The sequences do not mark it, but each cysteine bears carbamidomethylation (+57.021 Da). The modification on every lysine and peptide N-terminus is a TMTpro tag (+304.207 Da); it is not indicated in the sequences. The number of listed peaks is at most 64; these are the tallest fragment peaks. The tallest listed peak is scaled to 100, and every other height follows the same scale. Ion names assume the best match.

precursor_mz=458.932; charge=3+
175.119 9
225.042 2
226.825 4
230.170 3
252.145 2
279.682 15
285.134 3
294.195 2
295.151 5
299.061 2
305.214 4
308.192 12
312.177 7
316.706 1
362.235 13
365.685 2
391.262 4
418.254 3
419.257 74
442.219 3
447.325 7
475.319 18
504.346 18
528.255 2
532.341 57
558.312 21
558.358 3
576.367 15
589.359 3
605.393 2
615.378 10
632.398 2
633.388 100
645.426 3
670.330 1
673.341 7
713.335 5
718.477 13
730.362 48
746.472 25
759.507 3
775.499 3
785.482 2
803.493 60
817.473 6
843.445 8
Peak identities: 175.119 y1; 312.177 y2; 558.312 y4; 673.341 y5; 730.362 y6; 365.685 y6 2+; 843.445 y7; 419.257 b1; 532.341 b2; 645.426 b3; 817.473 b5; 295.151 y2-NH3; 442.219 y3-NH3; 713.335 y6-NH3; 391.262 a1; 504.346 a2; 285.134 internal FH; 305.214 cleaved tag
Putative peptide: NILGDVFHR
Estimated probability: 99%
Monoisotopic mass: 1373.7740 Da | Explained intensity: 46% | Observed mass: 1373.774 Da | Residues whose order the peaks leave open: V6-F7

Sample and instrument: Proteins were digested with trypsin. Note that the instrument was Orbitrap Fusion Lumos.